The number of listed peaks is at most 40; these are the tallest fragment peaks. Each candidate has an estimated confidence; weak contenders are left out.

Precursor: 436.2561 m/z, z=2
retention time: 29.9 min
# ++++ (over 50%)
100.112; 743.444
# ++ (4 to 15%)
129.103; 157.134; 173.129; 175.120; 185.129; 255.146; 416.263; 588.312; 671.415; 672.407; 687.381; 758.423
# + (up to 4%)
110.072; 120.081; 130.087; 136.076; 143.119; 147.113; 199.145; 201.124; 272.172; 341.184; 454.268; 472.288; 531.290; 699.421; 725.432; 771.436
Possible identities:
1. LAVGDGIAR (0.99)
Modifications: none
Chemical formula: C37H66N12O12
Precursor mass error: +6.1 ppm
Taxon: Saccharomyces cerevisiae
Marked peaks:
157.134: a2
175.120: y1
185.129: b2
416.263: y4
531.290: y5
588.312: y6
687.381: y7
758.423: y8

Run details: Origin (species): Saccharomyces cerevisiae. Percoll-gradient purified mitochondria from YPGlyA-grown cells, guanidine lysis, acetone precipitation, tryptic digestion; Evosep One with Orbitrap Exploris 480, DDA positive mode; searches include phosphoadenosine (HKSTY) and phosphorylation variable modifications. Experimental condition: material: mitochondria; genotype: wild type; method: Orbitrap Exploris 480, DDA positive mode. Cleavage enzyme: trypsin. The technique used to fragment the peptides was HCD.